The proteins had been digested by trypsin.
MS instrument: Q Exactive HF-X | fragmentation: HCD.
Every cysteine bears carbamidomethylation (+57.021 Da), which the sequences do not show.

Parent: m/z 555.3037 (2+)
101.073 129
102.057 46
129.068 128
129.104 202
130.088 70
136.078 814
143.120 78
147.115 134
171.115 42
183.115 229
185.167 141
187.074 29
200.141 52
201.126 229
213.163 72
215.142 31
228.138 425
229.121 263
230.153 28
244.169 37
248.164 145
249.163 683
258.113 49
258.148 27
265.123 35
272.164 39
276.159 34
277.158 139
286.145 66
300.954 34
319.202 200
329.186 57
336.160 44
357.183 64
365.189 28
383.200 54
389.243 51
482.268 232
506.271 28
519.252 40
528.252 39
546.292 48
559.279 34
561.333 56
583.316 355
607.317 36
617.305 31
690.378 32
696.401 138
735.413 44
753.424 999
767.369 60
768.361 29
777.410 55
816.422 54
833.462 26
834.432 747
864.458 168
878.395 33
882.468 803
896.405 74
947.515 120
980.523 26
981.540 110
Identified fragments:
y1 147.115
y2 248.164
y3 319.202
y4 482.268
y5 583.316
y6 696.401
y7 753.424
y8 882.468
y9 981.540
b2 129.068
b3 228.138
b4 357.183
y1-H2O 129.104
y1-NH3 130.088
y2-H2O 230.153
y7-H2O 735.413
y8-H2O 864.458
a2 101.073
a3 200.141
a4 329.186
precursor-H2O++ 546.292
AV-CO internal 143.120
AV internal 171.115
EG internal 187.074
VE-CO internal 201.126
IT internal 215.142
VE internal 229.121
TY internal 265.123
GIT internal 272.164
VEG internal 286.145
TYA internal 336.160
imm(E) 102.057
imm(Y) 136.078
Candidate: GAVEGITYATK (secure)
Theoretical neutral mass: 1108.5764 Da
Error: +14.8 ppm
Share of listed intensity explained: 67%
Bond coverage: 9 of 10
Stretches of unproven order: G1-A2
Further peaks fit a co-eluting peptide: YLGSETALEK/2 at m/z 555.79, with y2 276.159, b2 277.158, y3 389.243, y5 561.333, y6 690.378, y7 777.410, y8 834.432, y9 947.515